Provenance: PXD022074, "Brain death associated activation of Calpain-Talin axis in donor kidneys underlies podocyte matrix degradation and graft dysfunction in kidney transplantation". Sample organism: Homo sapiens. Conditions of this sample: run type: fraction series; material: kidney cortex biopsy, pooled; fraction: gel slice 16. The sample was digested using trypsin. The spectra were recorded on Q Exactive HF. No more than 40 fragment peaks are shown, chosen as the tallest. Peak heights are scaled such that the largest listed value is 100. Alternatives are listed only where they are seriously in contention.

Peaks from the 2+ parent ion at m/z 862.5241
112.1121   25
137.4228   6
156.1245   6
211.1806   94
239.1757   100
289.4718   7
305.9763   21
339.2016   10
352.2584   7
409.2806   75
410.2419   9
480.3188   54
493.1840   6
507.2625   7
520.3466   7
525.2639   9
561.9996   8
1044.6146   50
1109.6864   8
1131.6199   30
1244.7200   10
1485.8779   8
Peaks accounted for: 211.1806 a2, 239.1757 b2, 339.2016 internal PGLA, 352.2584 b3, 409.2806 b4, 410.2419 internal PGLAA, 480.3188 b5, 520.3466 y4, 525.2639 internal PGLAAD, 1044.6146 y10, 1131.6199 y11, 1244.7200 y12, 1485.8779 y15
Match: [+26.0157]-VLIGALSPGLAADFLLK (about even)
Observed mass: 1723.034 Da